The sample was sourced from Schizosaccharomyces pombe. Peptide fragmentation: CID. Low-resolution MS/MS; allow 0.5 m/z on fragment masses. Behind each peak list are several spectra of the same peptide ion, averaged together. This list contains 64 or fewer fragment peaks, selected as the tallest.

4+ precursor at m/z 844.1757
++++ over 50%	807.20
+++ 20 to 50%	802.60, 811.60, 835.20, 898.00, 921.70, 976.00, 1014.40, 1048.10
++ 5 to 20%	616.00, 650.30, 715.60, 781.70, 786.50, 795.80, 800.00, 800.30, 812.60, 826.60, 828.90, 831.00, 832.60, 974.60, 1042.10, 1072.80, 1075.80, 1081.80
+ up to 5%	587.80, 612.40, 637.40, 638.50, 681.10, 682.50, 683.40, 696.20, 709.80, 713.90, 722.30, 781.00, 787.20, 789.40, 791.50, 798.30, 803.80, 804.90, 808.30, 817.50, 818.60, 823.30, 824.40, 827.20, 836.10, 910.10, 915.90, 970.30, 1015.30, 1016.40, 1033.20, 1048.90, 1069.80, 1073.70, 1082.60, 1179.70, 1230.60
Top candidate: RQPAPPATAHFVSTENNEPVTLHPVAYDTTI
ID confidence: 0.99
Modified residues: none | Formula: C150H229N41O48 | Share of listed intensity explained: 40% | Bond coverage: 8 of 30 | Organism: Schizosaccharomyces pombe | Residues whose order the peaks leave open: R1-A9, H10-N16, N17-V20, T21-V25, D28-T29
Peak identities: 683.40 (y6) | 715.60 (b20+++) | 828.90 (y22+++) | 835.20 (y15++) | 898.00 (b25+++) | 921.70 (b26+++) | 974.60 (b18++ or y27+++) | 976.00 (b27+++) | 1042.10 (y19-H2O++ or b29-H2O+++) | 1048.10 (b29+++) | 1072.80 (b20++) | 1081.80 (b30+++) | 1230.60 (y11)